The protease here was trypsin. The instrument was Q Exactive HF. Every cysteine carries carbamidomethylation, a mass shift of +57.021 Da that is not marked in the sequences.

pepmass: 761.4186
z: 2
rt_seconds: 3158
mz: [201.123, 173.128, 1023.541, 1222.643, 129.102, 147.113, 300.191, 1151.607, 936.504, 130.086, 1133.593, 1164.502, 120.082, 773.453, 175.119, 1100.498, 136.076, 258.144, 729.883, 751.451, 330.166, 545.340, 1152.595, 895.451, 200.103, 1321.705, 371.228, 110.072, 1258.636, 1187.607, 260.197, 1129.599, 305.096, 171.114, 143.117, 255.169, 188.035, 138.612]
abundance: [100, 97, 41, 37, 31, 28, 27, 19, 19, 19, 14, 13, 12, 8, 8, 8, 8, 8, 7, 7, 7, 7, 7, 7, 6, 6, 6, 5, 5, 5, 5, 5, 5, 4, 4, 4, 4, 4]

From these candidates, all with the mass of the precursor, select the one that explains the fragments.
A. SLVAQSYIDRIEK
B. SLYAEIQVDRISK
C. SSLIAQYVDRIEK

A; SLVAQSYIDRIEK.

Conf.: very high, 99%
Peak annotations: 147.113 -> y1 | 545.340 -> y4 | 773.453 -> y6 | 936.504 -> y7 | 1023.541 -> y8 | 1151.607 -> y9 | 1222.643 -> y10 | 1321.705 -> y11 | 201.123 -> b2 | 300.191 -> b3 | 371.228 -> b4 | 1133.593 -> b10 | 129.102 -> y1-H2O | 130.086 -> y1-NH3 | 258.144 -> y2-H2O | 173.128 -> a2 | 143.117 -> internal VA-CO | 171.114 -> internal VA | 200.103 -> internal AQ | 136.076 -> Y immonium